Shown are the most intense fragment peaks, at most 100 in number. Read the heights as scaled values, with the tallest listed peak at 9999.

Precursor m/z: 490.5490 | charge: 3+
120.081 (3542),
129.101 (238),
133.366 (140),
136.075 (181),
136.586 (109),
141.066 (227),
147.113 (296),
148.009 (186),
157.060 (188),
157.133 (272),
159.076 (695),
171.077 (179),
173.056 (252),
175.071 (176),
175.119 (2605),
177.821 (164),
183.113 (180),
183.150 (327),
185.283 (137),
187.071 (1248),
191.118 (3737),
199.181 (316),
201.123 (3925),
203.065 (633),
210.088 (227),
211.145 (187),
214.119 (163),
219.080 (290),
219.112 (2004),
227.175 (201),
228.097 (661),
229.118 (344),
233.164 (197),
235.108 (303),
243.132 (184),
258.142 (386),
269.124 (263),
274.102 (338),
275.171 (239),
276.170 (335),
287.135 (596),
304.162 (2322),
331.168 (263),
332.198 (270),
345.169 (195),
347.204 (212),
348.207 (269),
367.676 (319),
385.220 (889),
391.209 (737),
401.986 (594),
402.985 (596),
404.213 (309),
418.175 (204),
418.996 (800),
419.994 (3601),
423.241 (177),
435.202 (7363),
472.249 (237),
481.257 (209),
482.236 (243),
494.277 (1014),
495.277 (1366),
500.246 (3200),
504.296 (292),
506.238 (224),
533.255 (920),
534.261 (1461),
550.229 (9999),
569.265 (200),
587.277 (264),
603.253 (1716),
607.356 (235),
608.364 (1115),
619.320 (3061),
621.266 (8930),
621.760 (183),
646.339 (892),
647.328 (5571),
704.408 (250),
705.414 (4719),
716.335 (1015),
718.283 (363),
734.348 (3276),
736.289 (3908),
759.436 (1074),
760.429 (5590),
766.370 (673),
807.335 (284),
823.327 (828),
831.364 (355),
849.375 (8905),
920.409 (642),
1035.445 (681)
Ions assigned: [(120.08, "F immonium"), (159.08, "internal DA-CO"), (175.07, "internal SD-CO"), (175.12, "y1"), (187.07, "internal DA"), (201.12, "a2"), (203.07, "internal SD"), (229.12, "b2"), (235.11, "internal FS"), (274.10, "internal SDA"), (287.14, "y2-NH3"), (304.16, "y2"), (367.68, "b6^2"), (385.22, "b3"), (418.18, "y3-NH3"), (435.20, "y3"), (472.25, "a4"), (482.24, "b4-H2O"), (500.25, "b4"), (506.24, "internal RDFS"), (550.23, "y4"), (603.25, "y5-H2O"), (621.27, "y5"), (716.34, "b6-H2O"), (718.28, "y6-H2O"), (734.35, "b6"), (736.29, "y6"), (823.33, "y7"), (831.36, "b7-H2O"), (849.38, "b7"), (920.41, "b8"), (1035.45, "b9")]
Proposed peptide: DIRDFSDADMER
Chance of being right: 0.99
Monoisotopic mass: 1468.6253 Da
Mass error: -0.1 ppm
Backbone bonds with an ion: 10 of 11
Neutral mass: 1468.625 Da

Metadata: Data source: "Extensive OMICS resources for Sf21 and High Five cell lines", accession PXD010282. Species listed for the study: Spodoptera frugiperda and Trichoplusia ni. The sample: strain: High Five; material: cells; extract: tryptic peptides, high pH reversed-phase prefractionated; method: MaxQuant Andromeda peak list, HCD FTMS. The digesting enzyme was trypsin. Fragments with a clear isotope pattern were recalculated as singly charged ions.